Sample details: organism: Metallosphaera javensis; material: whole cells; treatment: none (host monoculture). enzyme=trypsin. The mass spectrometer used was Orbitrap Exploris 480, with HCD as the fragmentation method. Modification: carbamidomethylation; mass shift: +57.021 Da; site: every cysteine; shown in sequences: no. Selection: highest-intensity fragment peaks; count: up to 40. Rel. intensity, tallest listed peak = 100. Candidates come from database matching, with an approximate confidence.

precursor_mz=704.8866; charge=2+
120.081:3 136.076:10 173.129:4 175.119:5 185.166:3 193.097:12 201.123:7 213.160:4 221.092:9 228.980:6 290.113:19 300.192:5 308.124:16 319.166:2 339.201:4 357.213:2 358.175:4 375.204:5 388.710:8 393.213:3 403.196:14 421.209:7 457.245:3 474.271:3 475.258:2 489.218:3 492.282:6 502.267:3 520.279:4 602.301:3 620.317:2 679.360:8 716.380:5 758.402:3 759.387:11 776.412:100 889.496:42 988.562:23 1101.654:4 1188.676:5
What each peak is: 175.119: y1 +R, 679.360: y5, 776.412: y6 +P, 388.710: y6^2, 889.496: y7 +I, 988.562: y8 +V, 1101.654: y9 +L, 1188.676: y10 +S, 221.092: b2 +GY, 308.124: b3 +S, 421.209: b4 +L, 520.279: b5 +V, 759.387: y6-NH3, 290.113: b3-H2O, 403.196: b4-H2O, 502.267: b5-H2O, 193.097: a2, 393.213: a4, 492.282: a5, 173.129: internal-SL-CO, 185.166: internal-LV-CO, 201.123: internal-SL, 213.160: internal-LV, 300.192: internal-SLV, 358.175: internal-PPY, 489.218: internal-PPYM, 602.301: internal-PPYML, 136.076: imm(Y)
Putative peptide: GYSLVIPPYMLR
Estimated confidence: near certain, 99%
Bond coverage: 7 of 11
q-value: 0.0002
Order not shown by the fragments: G1-Y2, P8-L11